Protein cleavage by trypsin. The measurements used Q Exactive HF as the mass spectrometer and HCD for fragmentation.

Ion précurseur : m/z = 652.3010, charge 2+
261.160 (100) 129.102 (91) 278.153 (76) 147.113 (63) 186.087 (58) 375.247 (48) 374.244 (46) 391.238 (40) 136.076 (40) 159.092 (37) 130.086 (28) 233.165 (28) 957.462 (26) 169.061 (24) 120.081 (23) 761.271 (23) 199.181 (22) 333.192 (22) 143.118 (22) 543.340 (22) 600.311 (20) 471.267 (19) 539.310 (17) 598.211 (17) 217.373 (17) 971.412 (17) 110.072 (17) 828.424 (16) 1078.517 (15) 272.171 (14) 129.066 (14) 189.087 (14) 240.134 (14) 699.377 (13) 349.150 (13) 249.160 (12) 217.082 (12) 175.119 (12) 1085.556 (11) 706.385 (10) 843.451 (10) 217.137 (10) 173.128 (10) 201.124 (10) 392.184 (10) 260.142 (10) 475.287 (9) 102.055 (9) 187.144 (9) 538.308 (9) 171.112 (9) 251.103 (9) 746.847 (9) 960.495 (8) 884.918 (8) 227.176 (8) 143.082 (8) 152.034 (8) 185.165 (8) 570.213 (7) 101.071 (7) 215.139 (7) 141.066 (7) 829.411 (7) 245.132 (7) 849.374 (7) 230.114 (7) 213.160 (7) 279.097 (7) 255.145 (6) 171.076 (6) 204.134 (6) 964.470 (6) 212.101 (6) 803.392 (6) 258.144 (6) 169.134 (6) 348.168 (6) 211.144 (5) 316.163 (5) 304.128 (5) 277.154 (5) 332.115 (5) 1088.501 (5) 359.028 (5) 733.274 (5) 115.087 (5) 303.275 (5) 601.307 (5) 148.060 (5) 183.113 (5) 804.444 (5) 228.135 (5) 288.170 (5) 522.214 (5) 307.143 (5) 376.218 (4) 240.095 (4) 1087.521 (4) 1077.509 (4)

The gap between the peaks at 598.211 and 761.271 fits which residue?
A residue mass of 163.063, that of tyrosine (Y), matches the observed gap of 163.060.

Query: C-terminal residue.
Lysine, K.

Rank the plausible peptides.
SEDEHYPLWK - 99%

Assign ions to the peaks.
147.113 (y(1)), 333.192 (y(2)), 843.451 (y(6)), 1087.521 (y(8)), 217.082 (b(2)), 598.211 (b(5)), 761.271 (b(6)), 971.412 (b(8)), 129.102 (y(1)-H2O), 130.086 (y(1)-NH3), 316.163 (y(2)-NH3), 189.087 (a(2)), 570.213 (a(5)), 733.274 (a(6)), 102.055 (imm(E)), 110.072 (imm(H)), 136.076 (imm(Y)), 159.092 (imm(W))

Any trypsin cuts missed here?
Missed sites: 0.

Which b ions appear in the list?
b2, b5, b6 and b8.